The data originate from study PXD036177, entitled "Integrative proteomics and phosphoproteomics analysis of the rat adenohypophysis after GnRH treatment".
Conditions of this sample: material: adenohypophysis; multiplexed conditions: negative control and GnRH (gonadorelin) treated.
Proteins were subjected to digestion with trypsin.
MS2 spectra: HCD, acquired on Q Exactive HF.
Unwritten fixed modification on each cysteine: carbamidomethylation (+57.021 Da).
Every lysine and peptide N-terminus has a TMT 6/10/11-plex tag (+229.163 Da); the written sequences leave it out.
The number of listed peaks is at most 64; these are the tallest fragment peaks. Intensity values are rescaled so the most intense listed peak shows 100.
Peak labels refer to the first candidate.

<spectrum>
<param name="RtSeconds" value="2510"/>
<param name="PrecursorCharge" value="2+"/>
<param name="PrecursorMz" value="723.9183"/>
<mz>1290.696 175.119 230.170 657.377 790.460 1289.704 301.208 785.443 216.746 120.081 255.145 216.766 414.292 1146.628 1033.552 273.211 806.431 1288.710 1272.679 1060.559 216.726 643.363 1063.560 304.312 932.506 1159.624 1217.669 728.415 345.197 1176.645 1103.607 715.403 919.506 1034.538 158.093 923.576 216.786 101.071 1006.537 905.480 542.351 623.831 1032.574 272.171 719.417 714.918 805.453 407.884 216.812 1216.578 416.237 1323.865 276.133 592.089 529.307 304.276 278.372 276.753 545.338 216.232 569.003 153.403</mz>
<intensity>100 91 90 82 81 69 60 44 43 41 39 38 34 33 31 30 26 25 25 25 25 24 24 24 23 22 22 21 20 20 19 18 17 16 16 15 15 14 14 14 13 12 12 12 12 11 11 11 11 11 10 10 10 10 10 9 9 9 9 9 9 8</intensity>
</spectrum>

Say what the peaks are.
y1 = 175.119 | y6 = 719.417 | y7 = 790.460 | y8 = 905.480 | y9 = 1033.552 | y10 = 1146.628 | b1 = 301.208 | b2 = 414.292 | b3 = 542.351 | b4 = 657.377 | b5 = 728.415 | b6 = 785.443 | b7 = 932.506 | b8 = 1060.559 | b9 = 1159.624 | y1-NH3 = 158.093 | a1 = 273.211 | a8 = 1032.574 | prec-H2O++ = 714.918 | prec-NH3++ = 715.403 | int(FQ) = 276.133 | imm. Q = 101.071 | imm. F = 120.081 | intact tag = 230.170

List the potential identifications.
AIQDAGFQVLR
Est. probability: 99%

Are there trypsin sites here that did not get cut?
The peptide contains none.

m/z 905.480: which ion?
The peak at m/z 905.480 is assigned to y8, which represents the last 8 residues (DAGFQVLR), charge 1+.

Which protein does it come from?
Similar to indolethylamine N-methyltransferase, isoform CRA_a (Inmt, A6K0X3), residues 225 to 235.

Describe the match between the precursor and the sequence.
With a calculated m/z of 723.9170, the error comes to +1.9 ppm.